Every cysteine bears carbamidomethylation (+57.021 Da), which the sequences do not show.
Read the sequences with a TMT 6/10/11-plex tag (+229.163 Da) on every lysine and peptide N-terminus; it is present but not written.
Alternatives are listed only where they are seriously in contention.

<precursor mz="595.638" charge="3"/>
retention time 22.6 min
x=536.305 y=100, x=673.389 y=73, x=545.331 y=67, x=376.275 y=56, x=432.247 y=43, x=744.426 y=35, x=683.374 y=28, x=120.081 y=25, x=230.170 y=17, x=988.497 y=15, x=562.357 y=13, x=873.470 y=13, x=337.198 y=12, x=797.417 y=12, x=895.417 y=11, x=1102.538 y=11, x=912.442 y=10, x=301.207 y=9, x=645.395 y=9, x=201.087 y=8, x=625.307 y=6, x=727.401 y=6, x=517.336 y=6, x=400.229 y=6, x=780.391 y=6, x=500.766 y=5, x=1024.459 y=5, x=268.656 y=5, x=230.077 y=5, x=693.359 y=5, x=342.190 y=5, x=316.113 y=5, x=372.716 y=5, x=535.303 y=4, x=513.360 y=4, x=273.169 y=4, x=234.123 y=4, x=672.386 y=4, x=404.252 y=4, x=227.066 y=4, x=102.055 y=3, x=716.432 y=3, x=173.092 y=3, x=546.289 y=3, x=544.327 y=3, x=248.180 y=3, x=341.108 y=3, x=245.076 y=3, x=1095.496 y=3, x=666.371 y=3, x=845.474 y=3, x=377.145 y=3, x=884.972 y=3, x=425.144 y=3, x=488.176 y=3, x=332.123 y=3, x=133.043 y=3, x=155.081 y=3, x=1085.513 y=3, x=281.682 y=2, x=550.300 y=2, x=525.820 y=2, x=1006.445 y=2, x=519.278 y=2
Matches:
1. AMLQAEDNFCK, confident
Chemical formula: C71[13C]8H127N17[15N]2O23S2
Monoisotopic mass: 1783.9003 Da
Backbone bonds with an ion: 10 of 10
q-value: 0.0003
From protein: Dipeptidyl peptidase 3 (CTHT_0009590, G0S0D1)
Organism: Chaetomium thermophilum
Order not fixed by the main ion series: none
Fragment ions:
102.06,immonium E
120.08,immonium F
133.04,immonium C(cam)
173.09,internal AE-CO
201.09,internal AE
227.07,internal ED-H2O
230.08,internal DN
230.17,tag ion
245.08,internal ED
268.66,y2^2
301.21,b1
316.11,internal AED
342.19,y3^2
376.28,y1
377.15,internal DNF
404.25,a2
432.25,b2
517.34,a3
519.28,y2-NH3
536.31,y2
545.33,b3
645.40,a4
673.39,b4
683.37,y3
716.43,a5
727.40,b5-NH3
744.43,b5
780.39,y4-NH3
797.42,y4
845.47,a6
873.47,b6
895.42,y5-NH3
912.44,y5
988.50,b7
1024.46,y6-NH3
1085.51,b8-NH3
1095.50,y7-NH3
1102.54,b8

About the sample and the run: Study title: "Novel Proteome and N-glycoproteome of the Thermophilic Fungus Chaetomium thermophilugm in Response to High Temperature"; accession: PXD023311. In terms of species, the sample is from Thermochaetoides thermophila. Recorded for this sample: strain: CGMCC 3.17990; material: mycelium; medium: CCM medium; time: 3 days growth; temperature: 30, 50 and 55 °C mixed in one TMT set; fraction: 17. Digest: trypsin. Instrument: Q Exactive Plus; fragmentation: HCD.